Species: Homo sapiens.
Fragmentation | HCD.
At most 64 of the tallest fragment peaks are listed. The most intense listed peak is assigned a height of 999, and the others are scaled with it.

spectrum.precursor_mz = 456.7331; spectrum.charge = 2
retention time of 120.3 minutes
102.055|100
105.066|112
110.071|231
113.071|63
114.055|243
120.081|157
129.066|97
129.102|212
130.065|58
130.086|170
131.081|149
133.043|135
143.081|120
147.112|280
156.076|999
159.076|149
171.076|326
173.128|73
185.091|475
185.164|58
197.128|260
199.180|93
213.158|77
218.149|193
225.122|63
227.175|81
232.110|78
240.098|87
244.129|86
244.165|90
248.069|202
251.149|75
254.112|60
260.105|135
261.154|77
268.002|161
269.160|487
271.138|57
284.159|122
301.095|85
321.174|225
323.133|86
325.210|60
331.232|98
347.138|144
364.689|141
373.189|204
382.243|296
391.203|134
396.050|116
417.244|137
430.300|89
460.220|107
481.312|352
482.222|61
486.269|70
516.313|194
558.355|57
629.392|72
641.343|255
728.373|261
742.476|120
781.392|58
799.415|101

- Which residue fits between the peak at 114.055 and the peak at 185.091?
  Gap of 71.036 observed, consistent with residue mass 71.037 for alanine (A).

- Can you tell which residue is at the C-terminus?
  H = histidine.

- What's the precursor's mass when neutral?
  Evaluating 2 × (m/z − 1.00728) gives 911.452 Da.

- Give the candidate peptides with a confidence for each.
  (+42.01)-AASC(+57.02)VLLH - confident

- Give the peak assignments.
  - 156.076: y1
- 269.160: y2
- 382.243: y3
- 481.312: y4
- 641.343: y5
- 321.174: y5^2+
- 728.373: y6
- 364.689: y6^2+
- 799.415: y7
- 114.055: b1
- 185.091: b2
- 251.149: y2-H2O
- 781.392: y7-H2O
- 391.203: y7-H2O^2+
- 254.112: b3-H2O
- 244.129: a3
- 131.081: internal AS-CO
- 159.076: internal AS
- 185.164: internal VL-CO
- 199.180: internal LL-CO
- 213.158: internal VL
- 227.175: internal LL
- 232.110: internal C(+57.02)V-CO
- 248.069: internal SC(+57.02)
- 260.105: internal C(+57.02)V
- 347.138: internal SC(+57.02)V
- 373.189: internal C(+57.02)VL
- 460.220: internal SC(+57.02)VL
- 486.269: internal C(+57.02)VLL
- 110.071: imm H
- 133.043: imm C(cam)

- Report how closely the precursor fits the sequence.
  The error is -2.0 ppm relative to the theoretical m/z of 456.7340.